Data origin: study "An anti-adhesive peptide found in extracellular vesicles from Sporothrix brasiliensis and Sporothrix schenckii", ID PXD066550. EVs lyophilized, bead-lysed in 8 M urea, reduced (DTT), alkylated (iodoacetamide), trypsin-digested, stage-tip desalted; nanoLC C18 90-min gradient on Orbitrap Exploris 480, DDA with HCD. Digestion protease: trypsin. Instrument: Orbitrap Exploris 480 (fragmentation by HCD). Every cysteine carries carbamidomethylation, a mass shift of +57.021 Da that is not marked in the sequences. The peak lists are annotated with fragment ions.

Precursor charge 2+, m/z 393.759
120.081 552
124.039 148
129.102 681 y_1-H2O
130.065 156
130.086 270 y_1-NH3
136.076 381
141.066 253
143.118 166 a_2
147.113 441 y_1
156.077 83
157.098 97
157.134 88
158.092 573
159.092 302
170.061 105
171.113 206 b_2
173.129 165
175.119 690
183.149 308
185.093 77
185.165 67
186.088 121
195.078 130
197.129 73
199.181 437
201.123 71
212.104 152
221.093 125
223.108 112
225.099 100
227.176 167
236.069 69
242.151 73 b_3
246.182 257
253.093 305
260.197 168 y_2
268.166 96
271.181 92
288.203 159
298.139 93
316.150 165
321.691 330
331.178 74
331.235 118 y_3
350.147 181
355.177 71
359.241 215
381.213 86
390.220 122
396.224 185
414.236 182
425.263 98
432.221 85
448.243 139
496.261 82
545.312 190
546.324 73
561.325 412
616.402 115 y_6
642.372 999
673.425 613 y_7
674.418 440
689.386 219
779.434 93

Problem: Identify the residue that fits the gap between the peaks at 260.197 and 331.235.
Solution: The gap is 71.038, which matches alanine (A), residue mass 71.037.

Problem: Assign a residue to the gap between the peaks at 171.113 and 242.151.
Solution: Measured gap 71.038 versus residue mass 71.037: a match to alanine (A).

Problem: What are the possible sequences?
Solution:
  IGALTAIK (0.99)

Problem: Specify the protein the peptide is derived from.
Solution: Translocase of the inner membrane (TIM17, A0ABP0AUX2, Sporothrix eucalyptigena), residues 46 to 53; the same sequence is also encoded elsewhere (other genes: 1).

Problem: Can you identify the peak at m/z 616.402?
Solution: m/z 616.402 corresponds to y_6, i.e. the last 6 residues (ALTAIK), charge 1+.